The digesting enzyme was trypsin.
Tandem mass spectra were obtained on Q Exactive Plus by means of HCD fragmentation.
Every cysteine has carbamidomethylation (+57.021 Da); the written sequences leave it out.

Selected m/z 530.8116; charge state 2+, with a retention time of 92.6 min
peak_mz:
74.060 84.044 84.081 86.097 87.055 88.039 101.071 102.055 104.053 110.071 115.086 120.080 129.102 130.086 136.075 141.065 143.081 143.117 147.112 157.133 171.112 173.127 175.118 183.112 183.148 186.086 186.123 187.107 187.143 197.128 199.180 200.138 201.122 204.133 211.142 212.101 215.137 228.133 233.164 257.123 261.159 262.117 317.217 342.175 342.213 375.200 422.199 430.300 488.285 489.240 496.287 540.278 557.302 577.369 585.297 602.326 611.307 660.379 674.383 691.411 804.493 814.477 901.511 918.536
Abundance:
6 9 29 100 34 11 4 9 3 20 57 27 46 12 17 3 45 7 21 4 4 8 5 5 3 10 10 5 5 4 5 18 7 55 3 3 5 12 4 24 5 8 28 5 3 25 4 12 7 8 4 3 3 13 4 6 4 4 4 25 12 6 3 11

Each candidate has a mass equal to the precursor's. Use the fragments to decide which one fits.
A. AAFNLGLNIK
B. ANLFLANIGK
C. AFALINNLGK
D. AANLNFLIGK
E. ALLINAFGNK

D

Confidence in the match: 0.99
Peak identities: 147.112 y1, 204.133 y2, 317.217 y3, 430.300 y4, 577.369 y5, 691.411 y6, 804.493 y7, 918.536 y8, 143.081 b2, 257.123 b3, 129.102 y1-18, 130.086 y1-17, 186.123 y2-18, 187.107 y2-17, 674.383 y6-17, 901.511 y8-17, 115.086 a2, 143.117 internal IG-28, 171.112 internal IG, 186.086 internal AN, 200.138 internal NL-28, 228.133 internal NL, 233.164 internal FL-28, 261.159 internal FL, 262.117 internal NF, 342.175 internal NLN, 375.200 internal LNF, 488.285 internal LNFL, 489.240 internal NLNF, 84.081 immonium K-17, 86.097 immonium L/I, 87.055 immonium N, 120.080 immonium F